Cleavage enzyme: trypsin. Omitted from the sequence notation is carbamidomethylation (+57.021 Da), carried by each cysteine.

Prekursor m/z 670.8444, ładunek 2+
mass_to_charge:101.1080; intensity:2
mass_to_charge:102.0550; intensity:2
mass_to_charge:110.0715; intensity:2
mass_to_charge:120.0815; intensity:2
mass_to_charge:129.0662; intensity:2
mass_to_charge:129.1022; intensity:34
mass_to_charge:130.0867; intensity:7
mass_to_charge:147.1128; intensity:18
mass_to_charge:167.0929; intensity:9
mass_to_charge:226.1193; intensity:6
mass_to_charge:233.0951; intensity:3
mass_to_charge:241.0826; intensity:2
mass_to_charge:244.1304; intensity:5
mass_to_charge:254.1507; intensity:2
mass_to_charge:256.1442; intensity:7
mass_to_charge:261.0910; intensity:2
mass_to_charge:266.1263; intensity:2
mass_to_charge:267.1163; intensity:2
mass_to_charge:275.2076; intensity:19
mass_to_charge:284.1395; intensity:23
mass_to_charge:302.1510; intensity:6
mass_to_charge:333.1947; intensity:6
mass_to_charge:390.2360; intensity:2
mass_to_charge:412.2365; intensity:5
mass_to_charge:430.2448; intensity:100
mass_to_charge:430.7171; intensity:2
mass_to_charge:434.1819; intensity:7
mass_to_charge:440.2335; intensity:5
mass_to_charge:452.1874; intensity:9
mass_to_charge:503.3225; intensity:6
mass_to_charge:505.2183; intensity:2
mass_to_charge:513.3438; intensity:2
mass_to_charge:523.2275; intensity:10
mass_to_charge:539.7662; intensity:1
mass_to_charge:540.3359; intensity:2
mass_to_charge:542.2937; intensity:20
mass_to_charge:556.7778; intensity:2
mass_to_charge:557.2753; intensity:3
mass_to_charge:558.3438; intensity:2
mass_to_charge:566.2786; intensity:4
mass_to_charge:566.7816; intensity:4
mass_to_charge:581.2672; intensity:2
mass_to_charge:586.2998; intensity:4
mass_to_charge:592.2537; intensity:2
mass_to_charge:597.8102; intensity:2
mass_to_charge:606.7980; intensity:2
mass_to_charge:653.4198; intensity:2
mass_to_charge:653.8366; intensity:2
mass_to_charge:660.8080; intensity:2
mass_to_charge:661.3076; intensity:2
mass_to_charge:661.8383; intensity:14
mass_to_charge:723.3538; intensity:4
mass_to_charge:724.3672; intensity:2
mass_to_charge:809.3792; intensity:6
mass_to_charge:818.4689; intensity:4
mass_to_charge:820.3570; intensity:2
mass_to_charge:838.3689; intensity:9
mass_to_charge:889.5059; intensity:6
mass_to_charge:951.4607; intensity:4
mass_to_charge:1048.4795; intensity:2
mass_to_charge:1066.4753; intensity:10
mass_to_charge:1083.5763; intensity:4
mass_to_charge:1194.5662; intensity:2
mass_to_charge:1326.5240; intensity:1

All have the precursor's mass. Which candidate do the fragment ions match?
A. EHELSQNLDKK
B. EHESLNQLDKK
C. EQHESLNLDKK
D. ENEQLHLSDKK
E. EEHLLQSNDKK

C, peptide EQHESLNLDKK. Ion matches (b and y): 8 for A, 8 for B, 10 for C, 6 for D and 6 for E.

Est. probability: 99%
Marked peaks: 101.11: imm K, 102.06: a1, 110.07: imm H, 129.10: y1-18, 130.09: y1-17, 147.11: y1, 241.08: b2-17, 275.21: y2, 390.24: y3, 503.32: y4, 542.29: y9(2+), 597.81: y10-17(2+), 661.84: prec-18(2+), 820.36: b7-18, 838.37: b7, 951.46: b8, 1048.48: b9-18, 1066.48: b9, 1083.58: y9, 1194.57: b10